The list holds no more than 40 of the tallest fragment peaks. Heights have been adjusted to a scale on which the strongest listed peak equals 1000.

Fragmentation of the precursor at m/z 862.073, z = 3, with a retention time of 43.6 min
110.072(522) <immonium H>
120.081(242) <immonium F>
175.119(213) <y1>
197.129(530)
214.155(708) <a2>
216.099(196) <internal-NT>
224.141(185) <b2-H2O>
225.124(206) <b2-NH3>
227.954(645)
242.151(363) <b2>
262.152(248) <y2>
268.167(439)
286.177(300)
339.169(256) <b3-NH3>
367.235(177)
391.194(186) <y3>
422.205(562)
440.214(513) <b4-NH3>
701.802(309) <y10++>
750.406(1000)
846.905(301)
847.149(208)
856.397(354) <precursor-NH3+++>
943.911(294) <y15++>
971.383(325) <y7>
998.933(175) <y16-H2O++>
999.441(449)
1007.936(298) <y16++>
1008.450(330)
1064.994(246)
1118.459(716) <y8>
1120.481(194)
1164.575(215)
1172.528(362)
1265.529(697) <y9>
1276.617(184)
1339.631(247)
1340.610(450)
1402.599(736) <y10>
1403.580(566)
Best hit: QLNTIQNAEAVHFFC[+71.0371]NYEESR
Match probability: 70%
Precursor neutral mass: 2583.197 Da

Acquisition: Organisms in this study: Mus musculus and Heterocephalus glaber. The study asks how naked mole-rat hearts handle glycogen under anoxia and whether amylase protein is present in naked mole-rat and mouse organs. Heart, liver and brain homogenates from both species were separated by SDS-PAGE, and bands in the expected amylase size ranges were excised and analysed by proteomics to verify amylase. Proteins were cut into peptides with trypsin. The mass spectrometer used was Orbitrap Exploris 480, with HCD as the fragmentation method.